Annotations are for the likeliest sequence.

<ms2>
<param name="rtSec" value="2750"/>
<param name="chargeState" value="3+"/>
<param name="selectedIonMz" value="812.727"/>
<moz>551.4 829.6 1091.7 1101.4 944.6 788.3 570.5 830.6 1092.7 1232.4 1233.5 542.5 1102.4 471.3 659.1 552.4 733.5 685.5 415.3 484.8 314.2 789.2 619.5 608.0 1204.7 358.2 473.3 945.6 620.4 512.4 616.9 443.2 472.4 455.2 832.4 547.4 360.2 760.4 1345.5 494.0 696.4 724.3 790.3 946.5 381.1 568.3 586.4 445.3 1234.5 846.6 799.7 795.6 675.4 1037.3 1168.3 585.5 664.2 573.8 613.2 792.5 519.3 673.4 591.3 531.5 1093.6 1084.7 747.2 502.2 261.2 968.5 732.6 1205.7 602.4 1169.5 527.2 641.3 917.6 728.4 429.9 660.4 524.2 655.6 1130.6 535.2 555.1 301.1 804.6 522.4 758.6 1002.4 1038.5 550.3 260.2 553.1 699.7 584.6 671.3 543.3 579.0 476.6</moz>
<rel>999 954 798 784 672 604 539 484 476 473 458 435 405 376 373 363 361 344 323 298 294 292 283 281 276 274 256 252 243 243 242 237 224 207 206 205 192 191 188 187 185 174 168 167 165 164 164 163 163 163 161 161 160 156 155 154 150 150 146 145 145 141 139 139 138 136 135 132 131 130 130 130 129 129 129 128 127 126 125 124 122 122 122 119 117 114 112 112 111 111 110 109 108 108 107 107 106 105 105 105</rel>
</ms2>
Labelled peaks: 260.2: y(2), 415.3: y(7)++, 443.2: b(8)++ or a(4), 471.3: b(4), 472.4: y(4), 494.0: b(9)++, 542.5: b(10)-H2O++, 551.4: b(10)++, 602.4: y(5)-NH3, 608.0: b(11)-H2O++, 616.9: b(11)++, 619.5: y(5), 659.1: b(6), 673.4: b(12)++, 732.6: y(6), 788.3: b(7), 789.2: b(7) isotope, 804.6: b(14)++, 829.6: y(7), 830.6: y(7) isotope, 944.6: y(8), 945.6: y(8) isotope, 1091.7: y(9), 1092.7: y(9) isotope, 1101.4: b(10), 1102.4: b(10) isotope, 1204.7: y(10), 1205.7: y(10) isotope, 1232.4: b(11), 1233.5: b(11) isotope, 1345.5: b(12)
Peptide: GM(ox)EHGMEPTDMLFDPLFLVIK
Certainty: 55%
Alternatives: GMEHGM(ox)EPTDMLFDPLFLVIK (40%)

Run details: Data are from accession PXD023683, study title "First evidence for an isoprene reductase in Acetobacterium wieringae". Experimental condition: organism: enrichment culture (Acetobacterium wieringae and Comamonas sp.); material: cells; medium: H2/bicarbonate minimal medium; treatment: no isoprene; time: 10 days. The enzyme used for digestion was trypsin. Acquisition: HCD on Orbitrap Fusion Lumos. MS2 resolution: low (0.5 m/z tolerance).